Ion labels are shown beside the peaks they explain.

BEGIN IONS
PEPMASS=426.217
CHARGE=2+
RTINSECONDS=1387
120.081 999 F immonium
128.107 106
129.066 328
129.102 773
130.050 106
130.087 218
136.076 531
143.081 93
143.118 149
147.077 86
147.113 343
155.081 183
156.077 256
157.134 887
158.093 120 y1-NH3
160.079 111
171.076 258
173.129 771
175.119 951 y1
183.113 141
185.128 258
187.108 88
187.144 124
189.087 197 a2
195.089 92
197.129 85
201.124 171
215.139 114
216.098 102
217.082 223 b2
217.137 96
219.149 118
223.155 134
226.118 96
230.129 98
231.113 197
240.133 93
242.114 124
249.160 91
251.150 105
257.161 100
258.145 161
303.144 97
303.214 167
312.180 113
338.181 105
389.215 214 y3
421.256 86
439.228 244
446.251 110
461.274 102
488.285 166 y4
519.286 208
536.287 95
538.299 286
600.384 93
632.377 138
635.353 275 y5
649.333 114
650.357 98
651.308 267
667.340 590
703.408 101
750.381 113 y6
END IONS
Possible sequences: {"TDFVVDR": "confident, 98%"}
Mods: none; Intensity explained: 23%; Protein match: Isocitrate dehydrogenase [NADP], mitochondrial (Idh2, P54071); Residues: 182-188; Organism: Mus musculus; Observed mass: 850.419 Da; Order taken from the database: V5-D6

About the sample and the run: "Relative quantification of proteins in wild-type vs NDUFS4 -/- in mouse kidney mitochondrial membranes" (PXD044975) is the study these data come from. In terms of species, the sample is from Mus musculus. Conditions of this sample: material: kidney mitochondrial membranes; genotype: Ndufs4 knockout (-/-); health: Leigh syndrome model; time: age 4-5 weeks. Protease used: trypsin. The measurements used Q Exactive HF as the mass spectrometer and HCD for fragmentation.